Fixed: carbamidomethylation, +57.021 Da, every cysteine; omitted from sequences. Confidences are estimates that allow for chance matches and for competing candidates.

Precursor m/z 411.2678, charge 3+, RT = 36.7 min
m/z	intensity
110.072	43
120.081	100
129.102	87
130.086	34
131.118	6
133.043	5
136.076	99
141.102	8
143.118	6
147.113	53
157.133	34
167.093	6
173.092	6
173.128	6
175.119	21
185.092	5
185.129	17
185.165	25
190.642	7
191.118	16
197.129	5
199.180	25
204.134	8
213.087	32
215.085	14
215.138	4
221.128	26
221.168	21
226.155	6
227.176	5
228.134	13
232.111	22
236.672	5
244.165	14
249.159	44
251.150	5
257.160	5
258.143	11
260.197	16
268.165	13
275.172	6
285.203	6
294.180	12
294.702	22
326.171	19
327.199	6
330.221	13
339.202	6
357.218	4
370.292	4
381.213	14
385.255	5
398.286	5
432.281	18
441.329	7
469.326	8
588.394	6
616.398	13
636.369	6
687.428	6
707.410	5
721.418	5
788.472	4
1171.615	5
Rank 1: RKIAFAITAIK
Certainty: 0.99
Molecular formula: C58H102N16O13
Share of listed intensity explained: 34%
Protein: Small ribosomal subunit protein uS13 (RPS18, P62269)
Residues: 24-34
Species: Homo sapiens
Residues whose order the peaks leave open: R1-K2, T8-A9
Fragment ions:
147.11,y1
260.20,y2
432.28,y4
285.20,b2
398.29,b3
469.33,b4
616.40,b5
687.43,b6
129.10,y1-H2O
130.09,y1-NH3
190.64,b3-H2O^2+
370.29,a3
441.33,a4
588.39,a5
120.08,imm F

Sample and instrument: The sample originates from Homo sapiens. The protein sample was treated with trypsin for digestion. Acquisition: HCD on Q Exactive.